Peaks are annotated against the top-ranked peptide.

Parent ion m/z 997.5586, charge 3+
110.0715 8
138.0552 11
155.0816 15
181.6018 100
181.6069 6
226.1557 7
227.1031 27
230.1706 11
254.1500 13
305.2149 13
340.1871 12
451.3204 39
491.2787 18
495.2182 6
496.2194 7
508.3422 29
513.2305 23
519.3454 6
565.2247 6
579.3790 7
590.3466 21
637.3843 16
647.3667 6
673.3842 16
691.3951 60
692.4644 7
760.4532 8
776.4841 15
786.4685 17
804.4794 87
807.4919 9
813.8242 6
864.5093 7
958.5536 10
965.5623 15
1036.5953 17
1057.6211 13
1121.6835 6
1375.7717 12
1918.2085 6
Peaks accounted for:
internal PG	155.0816
internal PE	227.1031
internal PGV	254.1500
tag ion	305.2149
internal LPE	340.1871
y1	451.3204
b2	491.2787
y2	508.3422
internal PGVSGD	513.2305
b3	590.3466
y3	637.3843
b4-H2O	673.3842
b4	691.3951
a5	776.4841
b5-H2O	786.4685
b5	804.4794
y5	807.4919
y6	864.5093
b7	958.5536
y7	965.5623
y8	1036.5953
b8	1057.6211
y11	1375.7717
Rank 1: (tmtpro)-GEVTLPGVSGDVSLPEIATGGLEGK(tmtpro)
Confidence: secure
Could also be: none found
Monoisotopic mass: 2989.6469 Da
Precursor mass error: +2.4 ppm
Explained intensity: 70%
Neutral mass: 2989.654 Da
Termini: one end was not made by the enzyme

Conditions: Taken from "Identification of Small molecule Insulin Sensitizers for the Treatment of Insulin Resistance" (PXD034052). Organism: Mus musculus. Conditions of this sample: multiplex: pooled TMTpro-16plex channels of mixed experimental conditions. Peptides were produced with trypsin as the protease. Recorded with HCD fragmentation (instrument: Orbitrap Eclipse).